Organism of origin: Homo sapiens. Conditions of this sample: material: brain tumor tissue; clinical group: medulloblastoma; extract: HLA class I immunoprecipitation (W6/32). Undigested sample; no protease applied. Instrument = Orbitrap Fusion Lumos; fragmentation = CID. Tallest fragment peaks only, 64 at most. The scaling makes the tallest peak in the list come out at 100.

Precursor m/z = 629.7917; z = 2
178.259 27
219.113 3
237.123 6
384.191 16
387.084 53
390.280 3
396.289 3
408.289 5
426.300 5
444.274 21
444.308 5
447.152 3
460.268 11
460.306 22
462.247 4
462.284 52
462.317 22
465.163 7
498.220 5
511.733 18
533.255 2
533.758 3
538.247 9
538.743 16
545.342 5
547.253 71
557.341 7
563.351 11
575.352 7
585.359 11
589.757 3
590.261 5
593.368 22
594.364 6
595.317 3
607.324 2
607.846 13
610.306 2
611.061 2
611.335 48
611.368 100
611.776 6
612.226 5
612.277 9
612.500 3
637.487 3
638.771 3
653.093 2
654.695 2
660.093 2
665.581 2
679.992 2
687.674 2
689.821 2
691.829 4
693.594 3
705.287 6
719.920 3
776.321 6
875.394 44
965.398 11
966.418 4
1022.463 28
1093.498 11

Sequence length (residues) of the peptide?
The peptide is 11 residues long.

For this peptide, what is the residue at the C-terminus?
Phenylalanine, written F.

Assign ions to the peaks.
237.123 -> y2 +AF; 384.191 -> y3 +F; 590.261 -> b5; 705.287 -> b6 +D; 776.321 -> b7 +A; 875.394 -> b8 +V; 1022.463 -> b9 +F; 511.733 -> b9^2; 1093.498 -> b10 +A; 547.253 -> b10^2; 219.113 -> y2-H2O; 538.247 -> b10-H2O^2; 538.743 -> b10-NH3^2

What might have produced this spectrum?
KEM(ox)NADAVFAF
ID confidence: secure

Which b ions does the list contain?
b5, b6, b7, b8, b9 and b10.